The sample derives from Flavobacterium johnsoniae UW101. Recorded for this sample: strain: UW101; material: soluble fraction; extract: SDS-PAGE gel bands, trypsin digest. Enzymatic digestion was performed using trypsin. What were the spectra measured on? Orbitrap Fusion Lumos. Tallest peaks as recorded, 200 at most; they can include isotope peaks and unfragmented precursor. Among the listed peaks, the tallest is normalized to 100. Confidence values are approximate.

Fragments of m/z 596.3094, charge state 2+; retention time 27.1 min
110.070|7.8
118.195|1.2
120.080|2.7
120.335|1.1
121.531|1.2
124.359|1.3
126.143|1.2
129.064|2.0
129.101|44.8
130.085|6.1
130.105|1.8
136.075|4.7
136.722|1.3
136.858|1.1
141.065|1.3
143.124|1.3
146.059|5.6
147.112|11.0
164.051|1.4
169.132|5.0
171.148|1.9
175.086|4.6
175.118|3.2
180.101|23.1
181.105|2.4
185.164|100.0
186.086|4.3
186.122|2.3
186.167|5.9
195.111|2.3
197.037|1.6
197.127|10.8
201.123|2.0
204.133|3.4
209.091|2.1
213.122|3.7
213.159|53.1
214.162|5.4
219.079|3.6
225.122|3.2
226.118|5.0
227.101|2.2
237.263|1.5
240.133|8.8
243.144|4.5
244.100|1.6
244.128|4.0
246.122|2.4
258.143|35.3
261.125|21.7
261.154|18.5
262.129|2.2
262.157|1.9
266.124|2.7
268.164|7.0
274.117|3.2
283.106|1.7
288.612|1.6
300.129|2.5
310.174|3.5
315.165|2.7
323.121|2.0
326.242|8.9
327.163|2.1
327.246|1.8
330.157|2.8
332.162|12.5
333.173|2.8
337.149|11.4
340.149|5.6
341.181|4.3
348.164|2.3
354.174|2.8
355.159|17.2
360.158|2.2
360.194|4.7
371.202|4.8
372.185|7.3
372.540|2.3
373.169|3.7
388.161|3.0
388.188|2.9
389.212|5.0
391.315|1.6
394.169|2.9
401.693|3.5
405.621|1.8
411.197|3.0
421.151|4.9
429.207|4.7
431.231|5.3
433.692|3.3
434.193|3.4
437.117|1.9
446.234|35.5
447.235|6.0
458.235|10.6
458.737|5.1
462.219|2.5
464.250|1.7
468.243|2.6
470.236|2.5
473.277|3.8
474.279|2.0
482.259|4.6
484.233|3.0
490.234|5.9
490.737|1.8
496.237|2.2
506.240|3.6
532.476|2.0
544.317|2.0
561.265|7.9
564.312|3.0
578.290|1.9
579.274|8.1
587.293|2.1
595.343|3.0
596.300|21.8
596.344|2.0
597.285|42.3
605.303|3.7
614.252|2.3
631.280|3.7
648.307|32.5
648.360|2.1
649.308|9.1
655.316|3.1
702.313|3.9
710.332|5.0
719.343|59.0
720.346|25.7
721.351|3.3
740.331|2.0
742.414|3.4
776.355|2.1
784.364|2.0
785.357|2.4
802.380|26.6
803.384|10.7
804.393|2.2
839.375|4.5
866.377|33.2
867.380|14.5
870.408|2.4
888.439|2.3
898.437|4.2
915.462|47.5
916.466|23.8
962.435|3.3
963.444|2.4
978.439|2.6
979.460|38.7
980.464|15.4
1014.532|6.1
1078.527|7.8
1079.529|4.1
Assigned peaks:
- 147.11: y1
- 261.15: y2
- 389.21: y3
- 446.23: y4
- 648.31: y5
- 719.34: y6
- 866.38: y7
- 433.69: y7++
- 979.46: y8
- 490.23: y8++
- 1078.53: y9
- 213.16: b2
- 326.24: b3
- 473.28: b4
- 544.32: b5
- 129.10: y1-H2O
- 130.09: y1-NH3
- 243.14: y2-H2O
- 244.13: y2-NH3
- 371.20: y3-H2O
- 372.19: y3-NH3
- 429.21: y4-NH3
- 631.28: y5-NH3
- 702.31: y6-NH3
- 802.38: y7-CH4SO
- 401.69: y7-CH4SO++
- 915.46: y8-CH4SO
- 962.44: y8-NH3
- 458.24: y8-CH4SO++
- 1014.53: y9-CH4SO
- 185.16: a2
- 564.31: precursor-CH4SO++
- 186.09: int(GQ)
- 219.08: int(M[+15.9949]A)
- 246.12: int(AW[+15.9949]-CO)
- 261.13: int(LM[+15.9949])
- 274.12: int(AW[+15.9949])
- 300.13: int(GQN)
- 332.16: int(LM[+15.9949]A)
- 360.19: int(VLM[+15.9949])
- 388.16: int(W[+15.9949]GQ)
- 421.15: int(M[+15.9949]AW[+15.9949])
- 431.23: int(VLM[+15.9949]A)
- 130.11: y1-H2O isotope
- 186.17: a2 isotope
- 214.16: b2 isotope
- 262.13: int(LM[+15.9949]) isotope
- 262.16: y2 isotope
- 327.25: b3 isotope
- 434.19: y7++ isotope
- 447.24: y4 isotope
- 458.74: y8-CH4SO++ isotope
- 474.28: b4 isotope
- 490.74: y8++ isotope
- 649.31: y5 isotope
- 720.35: y6 isotope
- 721.35: y6 2nd isotope
- 803.38: y7-CH4SO isotope
- 804.39: y7-CH4SO 2nd isotope
- 867.38: y7 isotope
- 916.47: y8-CH4SO isotope
- 963.44: y8-NH3 isotope
- 980.46: y8 isotope
- 1079.53: y9 isotope
Possible peptides: {"IVLM[+15.9949]AW[+15.9949]GQNK": "probable"}
Chemical formula: C53H86N14O15S; Calculated monoisotopic mass: 1190.6118 Da; Backbone bonds with an ion: 9 of 9; Source protein: Glucosamine-6-phosphate deaminase (nagB, A5FB65); Residues: 249-258; Precursor neutral mass: 1190.604 Da; Order taken from the database: none